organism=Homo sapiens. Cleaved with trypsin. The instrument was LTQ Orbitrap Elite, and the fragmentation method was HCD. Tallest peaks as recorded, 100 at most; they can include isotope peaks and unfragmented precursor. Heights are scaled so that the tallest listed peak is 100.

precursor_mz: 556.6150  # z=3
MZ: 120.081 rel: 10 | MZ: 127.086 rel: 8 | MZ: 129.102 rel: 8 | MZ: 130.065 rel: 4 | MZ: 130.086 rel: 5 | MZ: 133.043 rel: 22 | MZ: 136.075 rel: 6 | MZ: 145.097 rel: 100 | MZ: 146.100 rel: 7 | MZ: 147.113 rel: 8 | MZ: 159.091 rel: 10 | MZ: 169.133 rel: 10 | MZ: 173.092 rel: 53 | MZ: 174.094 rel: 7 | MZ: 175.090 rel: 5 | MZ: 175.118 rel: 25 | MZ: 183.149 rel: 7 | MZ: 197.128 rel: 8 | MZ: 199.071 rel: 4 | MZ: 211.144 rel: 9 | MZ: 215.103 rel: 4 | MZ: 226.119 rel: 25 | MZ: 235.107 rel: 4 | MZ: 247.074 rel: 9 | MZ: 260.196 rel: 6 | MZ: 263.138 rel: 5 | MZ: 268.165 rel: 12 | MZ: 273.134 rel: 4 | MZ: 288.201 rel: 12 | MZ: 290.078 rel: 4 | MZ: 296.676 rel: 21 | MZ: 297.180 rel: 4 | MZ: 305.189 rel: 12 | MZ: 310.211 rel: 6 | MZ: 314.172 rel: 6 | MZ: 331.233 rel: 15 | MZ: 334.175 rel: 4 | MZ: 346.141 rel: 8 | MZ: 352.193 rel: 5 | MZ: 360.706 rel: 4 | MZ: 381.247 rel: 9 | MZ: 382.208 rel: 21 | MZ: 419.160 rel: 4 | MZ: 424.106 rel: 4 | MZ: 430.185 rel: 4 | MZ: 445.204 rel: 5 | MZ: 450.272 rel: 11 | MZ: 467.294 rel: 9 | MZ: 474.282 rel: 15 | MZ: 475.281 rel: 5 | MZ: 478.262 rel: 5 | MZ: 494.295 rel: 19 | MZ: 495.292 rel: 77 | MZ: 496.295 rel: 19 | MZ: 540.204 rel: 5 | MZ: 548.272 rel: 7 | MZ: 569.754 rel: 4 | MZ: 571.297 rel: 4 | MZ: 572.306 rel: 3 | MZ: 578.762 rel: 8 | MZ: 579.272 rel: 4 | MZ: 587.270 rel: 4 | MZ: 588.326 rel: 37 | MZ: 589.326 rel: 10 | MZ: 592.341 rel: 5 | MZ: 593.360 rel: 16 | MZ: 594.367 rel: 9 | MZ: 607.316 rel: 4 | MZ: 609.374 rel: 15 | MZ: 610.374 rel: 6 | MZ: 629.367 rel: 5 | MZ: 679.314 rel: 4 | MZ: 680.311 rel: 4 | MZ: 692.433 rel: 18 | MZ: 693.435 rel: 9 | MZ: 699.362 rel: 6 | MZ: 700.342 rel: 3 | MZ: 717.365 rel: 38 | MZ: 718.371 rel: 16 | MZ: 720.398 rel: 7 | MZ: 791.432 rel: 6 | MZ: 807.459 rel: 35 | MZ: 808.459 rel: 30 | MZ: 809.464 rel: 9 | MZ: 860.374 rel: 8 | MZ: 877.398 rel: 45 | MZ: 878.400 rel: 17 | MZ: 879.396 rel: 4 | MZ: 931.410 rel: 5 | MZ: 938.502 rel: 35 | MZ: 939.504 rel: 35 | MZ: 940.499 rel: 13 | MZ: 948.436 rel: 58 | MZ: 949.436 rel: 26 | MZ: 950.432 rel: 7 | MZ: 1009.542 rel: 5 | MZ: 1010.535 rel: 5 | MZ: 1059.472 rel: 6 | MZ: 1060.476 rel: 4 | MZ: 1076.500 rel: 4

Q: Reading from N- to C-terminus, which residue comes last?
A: Residue: arginine (R).

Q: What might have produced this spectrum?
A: LPVANPQAC(+57.02)ENWLR
Chance of being right: 99%

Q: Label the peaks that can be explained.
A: 133.043 = immonium C(cam) | 159.091 = immonium W | 175.118 = y1 | 183.149 = a2 | 211.144 = b2 | 268.165 = internal PVA | 288.201 = y2 | 310.211 = b3 | 381.247 = b4 | 382.208 = internal PVAN | 467.294 = a5 | 474.282 = y3 | 475.281 = y3 M+1 | 478.262 = b5-NH3 | 495.292 = b5 | 496.295 = b5 M+1 | 571.297 = y4-NH3 | 578.762 = y9-NH3 2+ | 587.270 = y9 2+ | 588.326 = y4 | 589.326 = y4 M+1 | 592.341 = b6 | 607.316 = internal PVANPQ | 699.362 = y5-H2O | 700.342 = y5-NH3 | 717.365 = y5 | 718.371 = y5 M+1 | 720.398 = b7 | 791.432 = b8 | 860.374 = y6-NH3 | 877.398 = y6 | 878.400 = y6 M+1 | 879.396 = y6 M+2 | 931.410 = y7-NH3 | 948.436 = y7 | 949.436 = y7 M+1 | 950.432 = y7 M+2 | 1059.472 = y8-NH3 | 1060.476 = y8-NH3 M+1 | 1076.500 = y8

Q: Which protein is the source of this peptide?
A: Complement C1r subcomponent (C1R, P00736), residues 612 to 625.

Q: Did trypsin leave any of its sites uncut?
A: No site was missed.